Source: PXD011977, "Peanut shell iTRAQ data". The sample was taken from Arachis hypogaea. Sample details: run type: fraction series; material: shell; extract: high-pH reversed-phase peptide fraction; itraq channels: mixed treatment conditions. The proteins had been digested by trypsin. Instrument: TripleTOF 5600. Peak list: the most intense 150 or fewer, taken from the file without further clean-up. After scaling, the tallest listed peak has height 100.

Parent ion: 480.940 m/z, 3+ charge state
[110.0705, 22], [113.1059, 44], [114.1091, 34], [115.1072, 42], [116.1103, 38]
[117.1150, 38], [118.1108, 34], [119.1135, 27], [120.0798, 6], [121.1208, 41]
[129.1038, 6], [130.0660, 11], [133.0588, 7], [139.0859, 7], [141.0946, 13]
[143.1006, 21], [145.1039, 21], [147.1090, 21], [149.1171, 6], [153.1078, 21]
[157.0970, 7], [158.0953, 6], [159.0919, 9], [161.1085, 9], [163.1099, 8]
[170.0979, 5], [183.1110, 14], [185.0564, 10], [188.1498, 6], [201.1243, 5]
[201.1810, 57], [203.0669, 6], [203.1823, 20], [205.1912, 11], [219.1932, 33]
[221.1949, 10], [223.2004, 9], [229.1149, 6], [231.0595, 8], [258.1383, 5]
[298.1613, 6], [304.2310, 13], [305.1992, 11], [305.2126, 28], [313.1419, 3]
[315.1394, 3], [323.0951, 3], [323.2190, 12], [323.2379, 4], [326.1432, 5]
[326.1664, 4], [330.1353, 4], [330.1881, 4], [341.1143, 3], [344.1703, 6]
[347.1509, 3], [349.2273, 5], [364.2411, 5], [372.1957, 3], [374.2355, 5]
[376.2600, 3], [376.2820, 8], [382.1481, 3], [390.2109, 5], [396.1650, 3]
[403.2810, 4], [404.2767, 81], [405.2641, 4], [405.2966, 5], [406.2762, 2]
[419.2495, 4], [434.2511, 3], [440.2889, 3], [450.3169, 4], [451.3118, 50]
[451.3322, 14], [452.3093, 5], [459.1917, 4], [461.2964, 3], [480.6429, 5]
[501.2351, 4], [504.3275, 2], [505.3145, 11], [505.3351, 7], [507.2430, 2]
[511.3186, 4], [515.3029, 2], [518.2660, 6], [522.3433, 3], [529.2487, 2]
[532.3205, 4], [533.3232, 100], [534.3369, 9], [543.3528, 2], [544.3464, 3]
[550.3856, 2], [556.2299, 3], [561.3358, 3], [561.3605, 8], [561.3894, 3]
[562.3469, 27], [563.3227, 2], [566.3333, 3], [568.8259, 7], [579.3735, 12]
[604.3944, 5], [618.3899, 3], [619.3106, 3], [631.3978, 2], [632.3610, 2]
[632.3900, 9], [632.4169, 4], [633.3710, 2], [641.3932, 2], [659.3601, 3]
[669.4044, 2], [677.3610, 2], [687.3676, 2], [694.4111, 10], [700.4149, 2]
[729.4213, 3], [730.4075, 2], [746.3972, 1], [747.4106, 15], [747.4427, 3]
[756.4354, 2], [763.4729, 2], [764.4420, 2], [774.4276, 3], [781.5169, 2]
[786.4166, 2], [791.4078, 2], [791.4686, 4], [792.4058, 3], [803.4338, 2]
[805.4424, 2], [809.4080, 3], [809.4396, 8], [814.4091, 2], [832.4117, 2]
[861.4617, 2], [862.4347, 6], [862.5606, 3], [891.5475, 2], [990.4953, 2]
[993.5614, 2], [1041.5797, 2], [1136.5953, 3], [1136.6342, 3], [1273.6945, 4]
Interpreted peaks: 451.3118 y1 | 579.3735 y2 | 694.4111 y3 | 809.4396 y4 | 404.2767 b1 | 533.3232 b2 | 632.3900 b3 | 747.4106 b4 | 862.4347 b5 | 990.4953 b6 | 561.3605 y2-H2O | 562.3469 y2-NH3 | 677.3610 y3-NH3 | 791.4078 y4-H2O | 792.4058 y4-NH3 | 515.3029 b2-H2O | 376.2820 a1 | 505.3351 a2 | 604.3944 a3 | 305.2126 intact tag | 113.1059 reporter | 114.1091 reporter | 115.1072 reporter | 116.1103 reporter | 117.1150 reporter | 118.1108 reporter | 119.1135 reporter | 121.1208 reporter
Peptide: [iTRAQ8plex]-VEVDDQK[iTRAQ8plex]
Estimated probability: 99%
Modifications: an iTRAQ 8-plex tag on the N-terminus and an iTRAQ 8-plex tag on K7; Backbone bonds with an ion: 6 of 6; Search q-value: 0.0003; Precursor neutral mass: 1439.798 Da